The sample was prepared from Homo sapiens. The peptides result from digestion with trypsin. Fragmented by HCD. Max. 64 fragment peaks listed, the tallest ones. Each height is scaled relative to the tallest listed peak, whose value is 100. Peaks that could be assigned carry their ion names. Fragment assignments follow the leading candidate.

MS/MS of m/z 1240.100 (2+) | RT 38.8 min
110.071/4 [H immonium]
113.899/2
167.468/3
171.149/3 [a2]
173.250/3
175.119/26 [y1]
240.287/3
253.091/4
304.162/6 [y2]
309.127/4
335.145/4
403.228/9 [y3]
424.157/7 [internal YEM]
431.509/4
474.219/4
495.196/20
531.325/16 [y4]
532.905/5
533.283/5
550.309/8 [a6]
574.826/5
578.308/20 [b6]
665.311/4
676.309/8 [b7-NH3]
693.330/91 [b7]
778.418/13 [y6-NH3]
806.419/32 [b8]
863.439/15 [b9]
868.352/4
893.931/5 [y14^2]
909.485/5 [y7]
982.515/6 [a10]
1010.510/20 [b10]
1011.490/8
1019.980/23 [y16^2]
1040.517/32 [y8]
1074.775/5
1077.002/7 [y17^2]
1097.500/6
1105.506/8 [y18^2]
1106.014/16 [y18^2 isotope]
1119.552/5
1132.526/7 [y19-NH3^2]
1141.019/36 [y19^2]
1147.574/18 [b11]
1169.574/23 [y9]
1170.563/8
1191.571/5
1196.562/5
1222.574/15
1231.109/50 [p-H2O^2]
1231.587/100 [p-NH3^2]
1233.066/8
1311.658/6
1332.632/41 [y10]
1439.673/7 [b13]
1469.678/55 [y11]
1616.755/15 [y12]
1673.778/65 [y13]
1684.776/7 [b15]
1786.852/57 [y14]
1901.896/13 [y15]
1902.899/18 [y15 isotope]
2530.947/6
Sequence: VVAGNHDIGFHYEMNTYKVER (very strong)
Mods: none
Molecular formula: C110H163N31O33S
Calculated mass: 2478.1750 Da
From protein: Metallophosphoesterase 1 (MPPE1, Q53F39)
Position in protein: 153-173